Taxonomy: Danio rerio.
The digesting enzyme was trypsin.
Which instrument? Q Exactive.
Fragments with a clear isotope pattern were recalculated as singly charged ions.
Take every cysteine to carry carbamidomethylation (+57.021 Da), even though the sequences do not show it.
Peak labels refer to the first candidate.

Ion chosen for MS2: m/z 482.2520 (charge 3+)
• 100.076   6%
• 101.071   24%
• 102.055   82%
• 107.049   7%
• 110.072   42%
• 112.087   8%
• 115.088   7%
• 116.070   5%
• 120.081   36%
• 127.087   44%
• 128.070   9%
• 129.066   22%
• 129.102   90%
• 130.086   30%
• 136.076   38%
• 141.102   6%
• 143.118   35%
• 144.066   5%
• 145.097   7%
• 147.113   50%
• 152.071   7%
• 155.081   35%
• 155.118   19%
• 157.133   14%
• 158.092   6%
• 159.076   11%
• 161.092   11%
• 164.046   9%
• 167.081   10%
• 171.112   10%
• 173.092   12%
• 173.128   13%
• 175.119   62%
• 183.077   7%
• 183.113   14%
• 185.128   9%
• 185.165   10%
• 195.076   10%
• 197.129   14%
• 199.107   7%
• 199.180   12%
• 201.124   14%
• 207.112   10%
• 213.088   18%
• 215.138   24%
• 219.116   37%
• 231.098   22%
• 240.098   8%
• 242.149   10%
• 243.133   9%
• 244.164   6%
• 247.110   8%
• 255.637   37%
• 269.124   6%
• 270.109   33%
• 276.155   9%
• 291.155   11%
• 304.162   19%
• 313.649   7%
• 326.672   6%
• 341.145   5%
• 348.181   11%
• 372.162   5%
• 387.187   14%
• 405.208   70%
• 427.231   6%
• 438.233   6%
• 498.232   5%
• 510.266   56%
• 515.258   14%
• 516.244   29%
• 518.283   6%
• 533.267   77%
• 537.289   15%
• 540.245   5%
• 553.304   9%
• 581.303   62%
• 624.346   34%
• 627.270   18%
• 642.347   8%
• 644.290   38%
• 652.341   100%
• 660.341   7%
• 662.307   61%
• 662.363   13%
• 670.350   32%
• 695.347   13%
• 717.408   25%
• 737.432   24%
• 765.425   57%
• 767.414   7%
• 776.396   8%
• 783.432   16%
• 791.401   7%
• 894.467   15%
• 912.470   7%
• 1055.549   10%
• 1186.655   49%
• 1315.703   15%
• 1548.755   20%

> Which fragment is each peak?
101.071 Q immonium | 102.055 a1 | 112.087 R-NH3 immonium | 157.133 internal-AL-CO | 158.092 y1-NH3 | 175.119 y1 | 185.128 internal-AL | 215.138 internal-EL-CO | 231.098 a2 | 243.133 internal-EL | 255.637 b4-H2O²⁺ | 291.155 b5-H2O²⁺ | 304.162 y2 | 326.672 b6-H2O²⁺ | 405.208 y3 | 510.266 b4-H2O | 515.258 y4-H2O | 516.244 y4-NH3 | 533.267 y4 | 537.289 y9²⁺ | 581.303 b5-H2O | 644.290 y5-H2O | 652.341 b6-H2O | 662.307 y5 | 670.350 b6 | 765.425 b7-H2O | 783.432 b7 | 894.467 b8-H2O | 912.470 b8 | 1055.549 y9-H2O | 1186.655 y10 | 1315.703 y11

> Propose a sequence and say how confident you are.
EELRAALEQTER - 99%

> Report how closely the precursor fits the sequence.
The computed m/z is 482.2512; the error is therefore +1.7 ppm.

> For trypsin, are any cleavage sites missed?
Yes, 1: after R4.

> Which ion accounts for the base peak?
m/z 652.341 corresponds to b6-H2O, i.e. the first 6 residues (EELRAA), charge 1+ after loss of water.

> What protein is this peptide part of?
Myosin heavy chain, fast skeletal muscle (zgc:66156, A0AB32TF38), residues 1689 to 1700; it is shared, with other genes numbering 10.